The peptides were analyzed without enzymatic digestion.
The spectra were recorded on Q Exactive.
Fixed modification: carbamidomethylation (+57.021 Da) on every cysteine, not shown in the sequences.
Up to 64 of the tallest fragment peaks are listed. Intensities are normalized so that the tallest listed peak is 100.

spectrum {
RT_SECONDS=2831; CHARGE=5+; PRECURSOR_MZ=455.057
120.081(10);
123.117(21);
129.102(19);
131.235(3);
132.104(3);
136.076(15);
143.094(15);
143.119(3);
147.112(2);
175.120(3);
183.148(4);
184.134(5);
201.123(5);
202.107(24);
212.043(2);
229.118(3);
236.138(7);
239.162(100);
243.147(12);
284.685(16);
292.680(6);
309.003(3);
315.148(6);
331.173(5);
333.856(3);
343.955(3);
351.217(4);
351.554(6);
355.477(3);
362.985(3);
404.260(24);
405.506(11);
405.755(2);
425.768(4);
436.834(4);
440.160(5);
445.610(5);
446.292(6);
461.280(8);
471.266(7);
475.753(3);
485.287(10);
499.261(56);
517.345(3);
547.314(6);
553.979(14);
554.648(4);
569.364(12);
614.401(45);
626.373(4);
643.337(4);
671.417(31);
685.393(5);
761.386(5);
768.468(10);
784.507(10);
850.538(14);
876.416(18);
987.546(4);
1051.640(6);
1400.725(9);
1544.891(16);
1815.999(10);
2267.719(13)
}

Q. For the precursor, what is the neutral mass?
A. 2270.249 Da, where the mass equals 5 times (m/z − 1.00728).

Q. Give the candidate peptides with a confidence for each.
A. {"SSRPAIDYNRVLDLGPITKR": 0.99}

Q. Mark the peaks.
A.
* 175.120 = y_1 +R
* 404.260 = y_3 +TK
* 517.345 = y_4 +I
* 614.401 = y_5 +P
* 671.417 = y_6 +G
* 784.507 = y_7 +L
* 461.280 = y_12+++
* 1544.891 = y_13 +Y
* 553.979 = y_14+++ +D
* 331.173 = b_3 +SSR
* 499.261 = b_5 +PA
* 471.266 = a_5
* 136.076 = imm Y

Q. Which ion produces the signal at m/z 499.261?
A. At m/z 499.261: b_5, corresponding to the first 5 residues (SSRPA), charge 1+.

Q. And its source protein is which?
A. Pancreatic secretory granule membrane major glycoprotein GP2 (Gp2, Q9D733), residues 478 to 497.